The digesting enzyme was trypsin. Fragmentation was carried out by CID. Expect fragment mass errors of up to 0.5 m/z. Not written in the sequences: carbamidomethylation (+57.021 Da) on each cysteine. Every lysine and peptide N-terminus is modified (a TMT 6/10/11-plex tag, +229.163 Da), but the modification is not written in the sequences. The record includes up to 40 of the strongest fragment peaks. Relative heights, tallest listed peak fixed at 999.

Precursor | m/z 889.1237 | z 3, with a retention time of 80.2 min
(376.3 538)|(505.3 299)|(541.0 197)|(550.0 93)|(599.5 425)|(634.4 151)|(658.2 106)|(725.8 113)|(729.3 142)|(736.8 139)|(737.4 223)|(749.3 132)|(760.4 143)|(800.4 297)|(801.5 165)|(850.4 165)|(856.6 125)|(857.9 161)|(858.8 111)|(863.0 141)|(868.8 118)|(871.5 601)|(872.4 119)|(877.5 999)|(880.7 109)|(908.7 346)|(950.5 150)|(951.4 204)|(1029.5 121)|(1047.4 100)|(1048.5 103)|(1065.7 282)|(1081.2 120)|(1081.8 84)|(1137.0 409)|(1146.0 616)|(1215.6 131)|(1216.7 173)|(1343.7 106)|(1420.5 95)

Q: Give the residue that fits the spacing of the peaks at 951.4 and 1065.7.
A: Here the gap is 114.3, a match for asparagine (N) with its residue mass of 114.0.

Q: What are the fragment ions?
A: y1+ +K = 376.3; y2+ +E = 505.3; y3+ +E = 634.4; y4+ +D = 749.3; y5+ +T = 850.4; y6+ +T = 951.4; y7+ +N = 1065.7; y10++ +QEQ = 725.8; b4+ = 658.2; b5+ +A = 729.3; b6+ +A = 800.4; b7+ +A = 871.5; b9+ +GT = 1029.5; b11+ +SV = 1215.6; b12+ +Q = 1343.7; b13++ +E = 736.8; b15++ +QN = 857.9; b16++ +T = 908.7; b19++ +TDE = 1081.2; b20++ +E = 1146.0; y7-NH3+ = 1048.5; b10-H2O++ = 550.0; b11-H2O++ = 599.5; b6+ isotope = 801.5; b7+ isotope = 872.4

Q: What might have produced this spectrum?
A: {"LSEVAAAGTSVQEQNTTDEEK": "very high, 99%"}

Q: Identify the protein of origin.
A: Protein CLEC16A (Clec16a, Q80U30), residues 430 to 450.

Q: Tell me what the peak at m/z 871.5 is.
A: At m/z 871.5: b7+, corresponding to the first 7 residues (LSEVAAA), charge 1+.

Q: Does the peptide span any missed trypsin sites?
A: No site was missed.

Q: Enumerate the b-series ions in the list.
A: b4, b5, b6, b7, b9, b11, b12, b13, b15, b16, b19 and b20.